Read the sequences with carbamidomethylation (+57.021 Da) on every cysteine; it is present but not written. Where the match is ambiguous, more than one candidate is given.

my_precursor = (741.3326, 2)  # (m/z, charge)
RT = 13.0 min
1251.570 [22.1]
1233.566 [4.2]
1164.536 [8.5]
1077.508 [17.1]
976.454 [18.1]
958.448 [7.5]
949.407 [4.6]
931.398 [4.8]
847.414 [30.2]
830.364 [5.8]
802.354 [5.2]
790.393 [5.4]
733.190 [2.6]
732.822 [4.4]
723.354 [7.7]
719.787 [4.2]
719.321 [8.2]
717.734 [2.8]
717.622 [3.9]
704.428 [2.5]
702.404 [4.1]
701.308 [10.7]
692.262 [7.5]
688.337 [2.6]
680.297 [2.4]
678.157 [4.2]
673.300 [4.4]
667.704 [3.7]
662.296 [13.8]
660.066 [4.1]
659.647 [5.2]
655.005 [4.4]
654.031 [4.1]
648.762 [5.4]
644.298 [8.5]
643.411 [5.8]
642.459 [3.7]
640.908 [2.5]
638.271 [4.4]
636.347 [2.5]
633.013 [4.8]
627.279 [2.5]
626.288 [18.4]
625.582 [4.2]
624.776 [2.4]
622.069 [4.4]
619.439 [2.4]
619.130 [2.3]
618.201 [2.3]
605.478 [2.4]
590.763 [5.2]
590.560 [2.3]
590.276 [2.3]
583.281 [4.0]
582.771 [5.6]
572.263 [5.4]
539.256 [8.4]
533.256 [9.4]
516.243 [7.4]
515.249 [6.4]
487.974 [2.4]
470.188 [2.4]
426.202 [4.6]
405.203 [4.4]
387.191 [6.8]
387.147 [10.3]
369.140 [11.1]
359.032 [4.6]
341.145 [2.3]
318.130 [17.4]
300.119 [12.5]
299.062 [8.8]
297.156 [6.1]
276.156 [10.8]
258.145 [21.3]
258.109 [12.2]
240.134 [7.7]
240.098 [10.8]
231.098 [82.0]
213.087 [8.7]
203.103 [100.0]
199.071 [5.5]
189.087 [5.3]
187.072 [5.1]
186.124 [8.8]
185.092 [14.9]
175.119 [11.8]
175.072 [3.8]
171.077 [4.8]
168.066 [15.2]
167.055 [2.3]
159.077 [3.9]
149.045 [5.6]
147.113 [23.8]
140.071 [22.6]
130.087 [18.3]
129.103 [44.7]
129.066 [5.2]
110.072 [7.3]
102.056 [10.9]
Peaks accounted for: 147.113 = y1 +K, 276.156 = y2 +E, 405.203 = y3 +E, 533.256 = y4 +Q, 662.296 = y5 +E, 790.393 = y6 +K, 847.414 = y7 +G, 976.454 = y8 +E, 1077.508 = y9 +T, 539.256 = y9++, 1164.536 = y10 +S, 582.771 = y10++, 1251.570 = y11 +S, 626.288 = y11++, 231.098 = b2 +TE, 318.130 = b3 +S, 949.407 = b9, 129.103 = y1-H2O, 130.087 = y1-NH3, 258.145 = y2-H2O, 387.191 = y3-H2O, 515.249 = y4-H2O, 958.448 = y8-H2O, 1233.566 = y11-H2O, 213.087 = b2-H2O, 300.119 = b3-H2O, 387.147 = b4-H2O, 802.354 = b8-H2O, 931.398 = b9-H2O, 203.103 = a2, 732.822 = parent-NH3++, 159.077 = internal EG-CO, 171.077 = internal ST-H2O, 175.072 = internal SS, 186.124 = internal GK, 187.072 = internal EG, 189.087 = internal ST, 240.098 = internal EQ-H2O, 258.109 = internal EQ, 102.056 = E immonium
Candidate: TESSTEGKEQEEK
Posterior probability: 0.99
Theoretical neutral mass: 1480.6529 Da
Matched intensity: 66%
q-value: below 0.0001
Taxon: Homo sapiens

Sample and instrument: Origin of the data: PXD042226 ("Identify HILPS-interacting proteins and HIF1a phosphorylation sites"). Sampled organism(s): Homo sapiens. Sample details: material: in vitro kinase reaction (recombinant GST-HIF1a); treatment: kinase: PLK1 T210D (active). The digestion used trypsin. Setup: Q Exactive, HCD.